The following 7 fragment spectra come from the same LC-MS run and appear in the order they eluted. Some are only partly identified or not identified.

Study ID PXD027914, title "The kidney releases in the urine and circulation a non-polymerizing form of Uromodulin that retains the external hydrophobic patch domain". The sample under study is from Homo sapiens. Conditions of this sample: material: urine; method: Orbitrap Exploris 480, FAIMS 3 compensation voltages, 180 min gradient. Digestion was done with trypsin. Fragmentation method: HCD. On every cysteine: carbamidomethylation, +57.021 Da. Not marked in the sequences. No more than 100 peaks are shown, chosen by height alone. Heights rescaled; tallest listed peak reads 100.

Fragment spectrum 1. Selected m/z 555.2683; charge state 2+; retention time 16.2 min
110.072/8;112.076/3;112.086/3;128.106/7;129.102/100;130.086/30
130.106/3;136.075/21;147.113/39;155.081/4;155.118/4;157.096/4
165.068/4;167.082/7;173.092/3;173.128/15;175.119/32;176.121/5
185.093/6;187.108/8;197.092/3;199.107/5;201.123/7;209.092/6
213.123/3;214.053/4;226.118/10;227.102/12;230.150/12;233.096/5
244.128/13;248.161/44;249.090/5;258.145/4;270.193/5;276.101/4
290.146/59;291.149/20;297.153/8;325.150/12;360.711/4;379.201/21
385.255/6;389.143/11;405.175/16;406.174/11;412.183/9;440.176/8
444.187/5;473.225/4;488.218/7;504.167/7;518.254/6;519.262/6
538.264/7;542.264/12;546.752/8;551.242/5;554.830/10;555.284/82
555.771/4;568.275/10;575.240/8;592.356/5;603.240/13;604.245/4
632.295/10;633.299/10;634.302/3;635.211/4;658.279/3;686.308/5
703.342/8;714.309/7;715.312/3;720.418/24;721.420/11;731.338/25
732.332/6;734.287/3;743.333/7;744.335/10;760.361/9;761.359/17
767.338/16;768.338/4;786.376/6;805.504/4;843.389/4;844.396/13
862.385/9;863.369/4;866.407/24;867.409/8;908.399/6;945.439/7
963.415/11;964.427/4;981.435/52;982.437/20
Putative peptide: KDVD[Dehydrated]GAYMTK
Confidence: fairly confident, 85%
Other candidates: something else (doubtful, 15%)
Theoretical neutral mass: 1108.5223 Da
Residues the ladder does not order: D4-A6
Ion assignments: y1-H2O+ 129.102, y1-NH3+ 130.086, y1-H2O+ 13C 130.106, Imm-Y 136.075, y1+ 147.113, b2-H2O+ 226.118, b2-NH3+ 227.102, y2-H2O+ 230.150, b2+ 244.128, y2+ 248.161, internal VD[Dehydrated]GA 325.150, y3+ 379.201, internal D[Dehydrated]GAY 389.143, y4+ 542.264, precursor-NH3++ 546.752, b6-NH3+ 551.242, b6+ 568.275, a7+ 703.342, b7-NH3+ 714.309, b7-NH3+ 13C 715.312, b7+ 731.338, y7+ 767.338, y7+ 13C 768.338, b8+ 862.385, y8+ 866.407, y8+ 13C 867.409, b9+ 963.415, y9+ 981.435, y9+ 13C 982.437

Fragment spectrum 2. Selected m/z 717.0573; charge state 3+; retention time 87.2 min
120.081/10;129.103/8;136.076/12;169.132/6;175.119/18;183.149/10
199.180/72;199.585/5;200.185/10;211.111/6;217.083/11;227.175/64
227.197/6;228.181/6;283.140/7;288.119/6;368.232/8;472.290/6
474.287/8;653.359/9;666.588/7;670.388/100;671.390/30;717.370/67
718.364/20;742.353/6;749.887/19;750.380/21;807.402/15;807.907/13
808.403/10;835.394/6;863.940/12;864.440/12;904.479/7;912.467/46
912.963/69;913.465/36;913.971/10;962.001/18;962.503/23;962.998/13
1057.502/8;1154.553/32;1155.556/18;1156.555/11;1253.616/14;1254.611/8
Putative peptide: IIVPLN[Deamidated]NRENISDPTSPLR
Confidence: tentative, 45%
Other candidates: IIVPLNNREN[Deamidated]ISDPTSPLR (doubtful, 25%); IIVPLNN[Deamidated]RENISDPTSPLR (doubtful, 15%)
The fragments leave the site open.
Ion assignments for the first candidate: y1+ 175.119, a2+ 199.180, a2+ 13C 200.185, b2+ 227.175, b2+ 13C 228.181, y3-NH3+ 368.232, y4+ 472.290, y6-NH3+ 653.359, y6+ 670.388, y6+ 13C 671.390, y13++ 749.887, y14++ 807.402, y14++ 13C 807.907, y14++ 13C2 808.403, y15++ 863.940, y15++ 13C 864.440, y16++ 912.467, y16++ 13C 912.963, y16++ 13C2 913.465, y16++ 13C3 913.971, y17++ 962.001, y17++ 13C 962.503, y17++ 13C2 962.998

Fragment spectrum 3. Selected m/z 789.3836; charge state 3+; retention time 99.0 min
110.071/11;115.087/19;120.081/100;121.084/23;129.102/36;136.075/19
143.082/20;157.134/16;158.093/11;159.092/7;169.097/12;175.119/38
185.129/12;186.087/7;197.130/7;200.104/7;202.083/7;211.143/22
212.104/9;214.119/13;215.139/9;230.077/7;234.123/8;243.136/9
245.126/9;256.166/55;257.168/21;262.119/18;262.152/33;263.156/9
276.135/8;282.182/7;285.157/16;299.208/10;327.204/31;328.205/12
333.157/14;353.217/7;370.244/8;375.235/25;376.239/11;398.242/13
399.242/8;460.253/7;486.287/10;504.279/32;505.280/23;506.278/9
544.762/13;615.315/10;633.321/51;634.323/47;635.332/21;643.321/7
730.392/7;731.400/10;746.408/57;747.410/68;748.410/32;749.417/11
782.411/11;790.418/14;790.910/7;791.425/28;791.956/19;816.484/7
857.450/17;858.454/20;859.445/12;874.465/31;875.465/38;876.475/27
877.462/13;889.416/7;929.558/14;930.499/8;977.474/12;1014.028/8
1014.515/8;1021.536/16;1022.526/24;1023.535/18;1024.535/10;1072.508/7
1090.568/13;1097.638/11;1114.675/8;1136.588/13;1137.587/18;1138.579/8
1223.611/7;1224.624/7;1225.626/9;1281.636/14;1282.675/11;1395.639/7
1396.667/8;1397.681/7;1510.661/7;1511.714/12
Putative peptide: AALAAFNAQNN[Deamidated]GSNFQLEEISR
Confidence: leaning, 65%
Other candidates: AALAAFNAQNNGSN[Deamidated]FQLEEISR (doubtful, 20%); AALAAFNAQN[Deamidated]NGSNFQLEEISR (doubtful, 10%)
The fragments leave the site open.
Ion assignments for the first candidate: a2+ 115.087, Imm-F 120.081, Imm-F 13C 121.084, b2+ 143.082, internal AL-CO 157.134, y1-NH3+ 158.093, y1+ 175.119, internal AL 185.129, internal NA 186.087, internal AQ 200.104, internal SN 202.083, internal LE-CO 215.139, internal NN[Deamidated] 230.077, internal FN-CO 234.123, internal LE 243.136, y2-NH3+ 245.126, b3+ 256.166, b3+ 13C 257.168, internal FN 262.119, y2+ 262.152, y2+ 13C 263.156, internal FQ 276.135, a4+ 299.208, b4+ 327.204, b4+ 13C 328.205, internal AFN 333.157, a5+ 370.244, y3+ 375.235, y3+ 13C 376.239, b5+ 398.242, y4+ 504.279, y5-H2O+ 615.315, y5+ 633.321, b8+ 730.392, y6+ 746.408, b9+ 858.454, y7+ 874.465, y8+ 1021.536

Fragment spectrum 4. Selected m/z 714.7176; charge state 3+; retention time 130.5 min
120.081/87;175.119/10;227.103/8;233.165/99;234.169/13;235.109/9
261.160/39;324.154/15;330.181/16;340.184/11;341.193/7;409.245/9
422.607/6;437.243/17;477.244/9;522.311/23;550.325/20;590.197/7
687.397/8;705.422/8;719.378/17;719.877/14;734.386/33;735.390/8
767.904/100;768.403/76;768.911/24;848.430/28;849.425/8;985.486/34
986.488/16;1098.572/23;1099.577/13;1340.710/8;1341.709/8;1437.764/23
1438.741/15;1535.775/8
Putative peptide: FIFSLPPEIIHNPN[Deamidated]FTVR
Confidence: fairly confident, 95%
Theoretical neutral mass: 2141.1310 Da
Residues the ladder does not order: F1-I2, F3-L5, E8-I9, P13-N14, F15-V17
Ion assignments: Imm-F 120.081, y1+ 175.119, internal PE 227.103, a2+ 233.165, a2+ 13C 234.169, internal FS 235.109, b2+ 261.160, internal PPE 324.154, internal LPPE 437.243, b4-H2O+ 477.244, y4+ 522.311, internal PPEII 550.325, b6-H2O+ 687.397, y12++ 719.378, y12++ 13C 719.877, y6+ 734.386, y6+ 13C 735.390, y13++ 767.904, y13++ 13C 768.403, y13++ 13C2 768.911, y7+ 848.430, y8+ 985.486, y8+ 13C 986.488, y9+ 1098.572, y9+ 13C 1099.577, y11+ 1340.710, y11+ 13C 1341.709, y12+ 1437.764

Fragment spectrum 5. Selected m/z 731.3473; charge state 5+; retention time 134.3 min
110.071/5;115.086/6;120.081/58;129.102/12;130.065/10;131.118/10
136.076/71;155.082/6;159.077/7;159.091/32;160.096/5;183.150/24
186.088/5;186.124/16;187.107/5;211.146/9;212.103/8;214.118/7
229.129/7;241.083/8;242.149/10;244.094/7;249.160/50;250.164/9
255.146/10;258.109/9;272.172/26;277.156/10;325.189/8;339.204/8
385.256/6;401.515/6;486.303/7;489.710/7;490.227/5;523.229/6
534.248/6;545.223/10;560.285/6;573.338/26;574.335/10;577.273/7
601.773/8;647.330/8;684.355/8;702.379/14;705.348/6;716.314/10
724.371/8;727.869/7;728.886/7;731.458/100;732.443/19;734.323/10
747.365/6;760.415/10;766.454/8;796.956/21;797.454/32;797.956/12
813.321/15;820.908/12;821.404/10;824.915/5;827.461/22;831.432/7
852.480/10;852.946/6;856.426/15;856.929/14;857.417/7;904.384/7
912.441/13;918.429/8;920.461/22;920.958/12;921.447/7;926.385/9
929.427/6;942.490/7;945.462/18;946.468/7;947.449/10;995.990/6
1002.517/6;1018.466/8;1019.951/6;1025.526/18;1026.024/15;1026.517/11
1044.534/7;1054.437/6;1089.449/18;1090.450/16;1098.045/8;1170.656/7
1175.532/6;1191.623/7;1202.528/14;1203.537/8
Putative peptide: unknown

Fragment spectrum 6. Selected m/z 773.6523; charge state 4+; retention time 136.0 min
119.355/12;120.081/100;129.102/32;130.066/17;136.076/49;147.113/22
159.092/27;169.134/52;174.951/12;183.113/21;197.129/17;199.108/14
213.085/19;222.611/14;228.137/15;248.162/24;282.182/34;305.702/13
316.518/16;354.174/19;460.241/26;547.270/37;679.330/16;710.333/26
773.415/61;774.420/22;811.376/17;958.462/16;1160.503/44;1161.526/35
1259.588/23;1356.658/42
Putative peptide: VTVLGVATAPQQVLSN[Deamidated]GVPVSN[Deamidated]FTYSPDTK
Confidence: leaning, 80%
Other candidates: something else (doubtful, 20%)
Ion assignments: Imm-F 120.081, y1-H2O+ 129.102, Imm-Y 136.076, y1+ 147.113, internal VP-CO 169.134, b2-H2O+ 183.113, internal VP 197.129, internal QV 228.137, y2+ 248.162, b3-H2O+ 282.182, y4+ 460.241, y5+ 547.270, y6+ 710.333, y7+ 811.376, y8+ 958.462, y10+ 1160.503, y11+ 1259.588, y12+ 1356.658

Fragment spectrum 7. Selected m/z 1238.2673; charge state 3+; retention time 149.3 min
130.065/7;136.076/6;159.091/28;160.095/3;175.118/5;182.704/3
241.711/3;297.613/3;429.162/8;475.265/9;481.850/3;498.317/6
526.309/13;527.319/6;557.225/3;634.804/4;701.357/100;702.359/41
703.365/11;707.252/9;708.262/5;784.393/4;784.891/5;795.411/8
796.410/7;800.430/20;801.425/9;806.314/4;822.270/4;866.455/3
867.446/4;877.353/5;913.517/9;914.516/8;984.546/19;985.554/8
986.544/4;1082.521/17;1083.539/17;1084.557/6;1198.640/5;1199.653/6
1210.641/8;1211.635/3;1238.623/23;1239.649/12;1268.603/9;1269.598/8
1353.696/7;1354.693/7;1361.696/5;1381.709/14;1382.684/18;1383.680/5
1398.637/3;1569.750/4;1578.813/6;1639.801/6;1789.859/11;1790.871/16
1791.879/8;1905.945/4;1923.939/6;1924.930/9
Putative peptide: RQQLPGN[Deamidated]ATDWIWAGLDPDTDYDVALVPESNVR
Confidence: fairly confident, 95%
Theoretical neutral mass: 3711.7805 Da
Residues the ladder does not order: R1-L4, P5-N7, T9-D10, I12-W13, A14-D17, P18-D21, D23-V24, P28-E29, S30-V32
Ion assignments: Imm-Y 136.076, Imm-W 159.091, Imm-W 13C 160.095, y1+ 175.118, internal DPDT 429.162, y4+ 475.265, a4+ 498.317, b4+ 526.309, b11++ 634.804, y6+ 701.357, y6+ 13C 702.359, y6+ 13C2 703.365, internal PDTDYD 707.252, b13++ 784.393, b13++ 13C 784.891, b7+ 795.411, b7+ 13C 796.410, y7+ 800.430, b8+ 866.455, y8+ 913.517, y8+ 13C 914.516, y9+ 984.546, y9+ 13C 985.554, b10+ 1082.521, y11+ 1198.640, y11+ 13C 1199.653, b11+ 1268.603, b11+ 13C 1269.598, y12+ 1361.696, y16+ 1789.859, y16+ 13C 1790.871, y16+ 13C2 1791.879, b17-H2O+ 1905.945, b17+ 1923.939, b17+ 13C 1924.930